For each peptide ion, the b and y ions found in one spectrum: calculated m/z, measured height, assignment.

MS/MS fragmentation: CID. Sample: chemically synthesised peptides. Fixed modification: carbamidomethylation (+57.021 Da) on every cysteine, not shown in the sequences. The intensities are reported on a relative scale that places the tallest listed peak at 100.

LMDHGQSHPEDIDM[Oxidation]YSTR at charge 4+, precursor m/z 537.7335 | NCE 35
175.119 -- 2 y1; 182.103 -- 2 y3(2+); 245.132 -- 2 b2; 249.112 -- 1 b4(2+); 263.635 -- 9 y4(2+)
276.167 -- 12 y2; 277.623 -- 2 b5(2+); 337.152 -- 18 y5(2+); 360.159 -- 1 b3; 363.199 -- 86 y3
378.166 -- 1 b10(3+); 394.666 -- 9 y6(2+); 416.509 -- 1 b11(3+); 451.208 -- 1 y7(2+); 453.698 -- 4 b8(2+)
454.203 -- 4 b12(3+); 460.535 -- 6 y11(3+); 489.545 -- 1 y12(3+); 492.546 -- 26 b13(3+); 497.218 -- 1 b4
502.224 -- 3 b9(2+); 508.721 -- 14 y8(2+); 526.262 -- 83 y4; 532.232 -- 1 y13(3+); 551.239 -- 1 y14(3+)
554.239 -- 1 b5; 566.746 -- 2 b10(2+); 573.243 -- 1 y9(2+); 624.259 -- 39 b11(2+); 624.922 -- 39 b16(3+)
635.267 -- 4 y16(3+); 658.605 -- 3 b17(3+); 673.297 -- 8 y5; 678.948 -- 2 y17(3+); 680.801 -- 46 b12(2+)
682.298 -- 12 b6; 690.298 -- 3 y11(2+); 733.814 -- 1 y12(2+); 738.315 -- 100 b13(2+); 769.330 -- 1 b7
788.324 -- 1 y6; 811.832 -- 99 b14(2+); 826.354 -- 1 y14(2+); 893.364 -- 2 b15(2+); 901.408 -- 1 y7
906.389 -- 2 b8; 952.397 -- 1 y16(2+); 987.404 -- 1 b17(2+); 1003.441 -- 1 b9; 1132.484 -- 1 b10
1145.478 -- 1 y9; 1247.511 -- 1 b11

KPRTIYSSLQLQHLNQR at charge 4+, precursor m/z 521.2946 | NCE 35
175.119 -- 6 y1; 199.467 -- 7 b5(3+); 209.114 -- 1 y3(2+); 223.126 -- 1 y5(3+); 226.155 -- 3 b2
242.156 -- 5 b4(2+); 265.656 -- 2 y4(2+); 298.698 -- 8 b5(2+); 303.178 -- 5 y2; 303.507 -- 5 y7(3+)
334.185 -- 27 y5(2+); 346.193 -- 5 y8(3+); 380.229 -- 18 b6(2+); 382.256 -- 5 b3; 383.888 -- 11 y9(3+)
392.224 -- 11 b10(3+); 398.215 -- 9 y6(2+); 412.898 -- 9 y10(3+); 417.220 -- 23 y3; 423.745 -- 21 b7(2+)
429.919 -- 9 b11(3+); 441.909 -- 64 y11(3+); 454.757 -- 24 y7(2+); 467.261 -- 22 b8(2+); 483.304 -- 17 b4
496.264 -- 20 y12(3+); 523.803 -- 2 b9(2+); 530.305 -- 30 y4; 567.641 -- 6 y14(3+); 575.328 -- 40 y9(2+)
587.833 -- 28 b10(2+); 594.000 -- 4 b15(3+); 596.388 -- 14 b5; 618.844 -- 79 y10(2+); 644.375 -- 20 b11(2+)
662.360 -- 100 y11(2+); 667.363 -- 50 y5; 708.404 -- 26 b12(2+); 743.892 -- 44 y12(2+); 759.451 -- 8 b6
776.933 -- 6 b13(2+); 795.422 -- 9 y6; 800.434 -- 5 y13(2+); 833.475 -- 1 b14(2+); 846.483 -- 2 b7
850.958 -- 1 y14(2+); 890.497 -- 3 b15(2+); 908.506 -- 7 y7; 933.515 -- 1 b8; 954.526 -- 1 b16(2+)
977.534 -- 1 y16(2+); 1036.565 -- 2 y8; 1046.599 -- 1 b9; 1149.649 -- 1 y9; 1174.658 -- 1 b10
1287.742 -- 1 b11

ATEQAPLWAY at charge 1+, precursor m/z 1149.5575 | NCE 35
430.193 -- 1 b4; 439.198 -- 3 y3; 501.230 -- 3 b5; 552.282 -- 1 y4; 598.283 -- 1 b6
649.334 -- 68 y5; 711.367 -- 13 b7; 720.372 -- 12 y6; 848.430 -- 5 y7; 897.446 -- 96 b8
968.484 -- 100 b9; 977.473 -- 2 y8; 1078.520 -- 1 y9

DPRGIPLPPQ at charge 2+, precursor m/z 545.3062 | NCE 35
213.087 -- 1 b2; 244.129 -- 12 y2; 270.150 -- 1 b5(2+); 318.677 -- 1 b6(2+); 341.182 -- 100 y3
369.188 -- 1 b3; 375.219 -- 1 b7(2+); 426.210 -- 1 b4; 439.266 -- 1 y8(2+); 454.266 -- 1 y4
472.272 -- 8 b9(2+); 487.793 -- 22 y9(2+); 539.294 -- 1 b5; 551.319 -- 13 y5; 636.346 -- 2 b6
664.403 -- 1 y6; 721.424 -- 1 y7; 749.430 -- 89 b7; 846.483 -- 9 b8; 877.525 -- 1 y8
943.536 -- 4 b9; 974.578 -- 1 y9

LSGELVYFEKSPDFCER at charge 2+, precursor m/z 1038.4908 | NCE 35
304.162 -- 1 y2; 387.187 -- 5 b4; 464.192 -- 4 y3; 500.271 -- 2 b5; 584.259 -- 1 y9(2+)
599.340 -- 6 b6; 611.261 -- 58 y4; 627.324 -- 1 b11(2+); 657.793 -- 1 y10(2+); 726.288 -- 6 y5
733.364 -- 1 b13(2+); 739.324 -- 8 y11(2+); 762.403 -- 7 b7; 788.859 -- 10 y12(2+); 823.340 -- 66 y6
845.401 -- 17 y13(2+); 909.472 -- 11 b8; 909.922 -- 11 y14(2+); 910.372 -- 100 y7; 938.433 -- 15 y15(2+)
951.435 -- 1 b16(2+); 981.949 -- 7 y16(2+); 1166.609 -- 11 b10; 1167.510 -- 39 y9; 1253.641 -- 28 b11
1314.578 -- 51 y10; 1350.694 -- 1 b12; 1465.721 -- 26 b13; 1477.642 -- 65 y11; 1576.710 -- 13 y12
1612.789 -- 1 b14; 1689.794 -- 2 y13; 1772.820 -- 1 b15; 1818.837 -- 1 y14; 1875.858 -- 1 y15
1901.863 -- 3 b16

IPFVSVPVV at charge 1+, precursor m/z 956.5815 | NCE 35
314.207 -- 4 y3; 358.213 -- 2 b3; 413.276 -- 28 y4; 457.281 -- 9 b4; 500.308 -- 1 y5
544.313 -- 8 b5; 599.376 -- 1 y6; 643.381 -- 100 b6; 740.434 -- 2 b7; 746.445 -- 1 y7
839.503 -- 16 b8; 843.497 -- 1 y8

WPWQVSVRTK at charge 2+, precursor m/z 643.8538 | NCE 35
248.160 -- 6 y2; 284.139 -- 15 b2; 345.219 -- 5 y6(2+); 404.262 -- 21 y3; 409.248 -- 8 y7(2+)
470.219 -- 46 b3; 502.288 -- 62 y8(2+); 503.330 -- 17 y4; 520.277 -- 13 b8(2+); 550.814 -- 81 y9(2+)
570.801 -- 52 b9(2+); 590.362 -- 100 y5; 598.277 -- 61 b4; 689.430 -- 62 y6; 697.346 -- 23 b5
784.378 -- 7 b6; 817.489 -- 53 y7; 883.446 -- 11 b7; 1003.568 -- 46 y8; 1039.547 -- 10 b8
1100.621 -- 10 y9; 1140.595 -- 17 b9

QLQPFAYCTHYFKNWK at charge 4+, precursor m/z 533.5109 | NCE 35
192.448 -- 1 y4(3+); 224.121 -- 2 y3(2+); 241.471 -- 1 y5(3+); 242.150 -- 2 b2; 288.169 -- 1 y4(2+)
333.192 -- 1 y2; 341.512 -- 1 y7(3+); 361.703 -- 1 y5(2+); 370.208 -- 3 b3; 375.194 -- 1 y8(3+)
428.538 -- 4 y9(3+); 443.235 -- 1 y6(2+); 447.235 -- 1 y3; 467.261 -- 4 b4; 482.892 -- 31 y10(3+)
506.571 -- 12 y11(3+); 511.764 -- 3 y7(2+); 562.270 -- 6 b13(3+); 562.288 -- 6 y8(2+); 575.330 -- 5 y4
600.284 -- 1 b14(3+); 614.330 -- 3 b5; 630.631 -- 4 y14(3+); 642.303 -- 27 y9(2+); 668.326 -- 6 y15(3+)
685.367 -- 5 b6; 705.319 -- 44 b11(2+); 722.398 -- 1 y5; 723.835 -- 65 y10(2+); 759.353 -- 100 y11(2+)
832.888 -- 2 y12(2+); 848.430 -- 1 b7; 881.414 -- 6 y13(2+); 885.462 -- 1 y6; 1008.461 -- 1 b8
1022.521 -- 1 y7; 1123.568 -- 1 y8; 1283.599 -- 1 y9

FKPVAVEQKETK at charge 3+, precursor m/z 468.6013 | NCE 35
138.589 -- 1 b2(2+); 147.113 -- 2 y1; 187.115 -- 1 b3(2+); 236.650 -- 1 b4(2+); 248.160 -- 58 y2
253.153 -- 1 y4(2+); 272.168 -- 1 b5(2+); 276.171 -- 100 b2; 317.182 -- 9 y5(2+); 321.702 -- 1 b6(2+)
373.223 -- 3 b3; 377.203 -- 13 y3; 381.703 -- 2 y6(2+); 386.224 -- 3 b7(2+); 431.237 -- 6 y7(2+)
450.253 -- 4 b8(2+); 466.756 -- 1 y8(2+); 472.292 -- 1 b4; 505.298 -- 7 y4; 514.300 -- 7 b9(2+)
516.290 -- 7 y9(2+); 543.329 -- 8 b5; 578.822 -- 61 b10(2+); 628.864 -- 14 y11(2+); 629.346 -- 14 b11(2+)
633.357 -- 10 y5; 642.397 -- 7 b6; 762.399 -- 16 y6; 771.440 -- 8 b7; 861.468 -- 6 y7
899.499 -- 1 b8; 932.505 -- 19 y8; 1027.594 -- 1 b9; 1031.573 -- 1 y9; 1128.626 -- 1 y10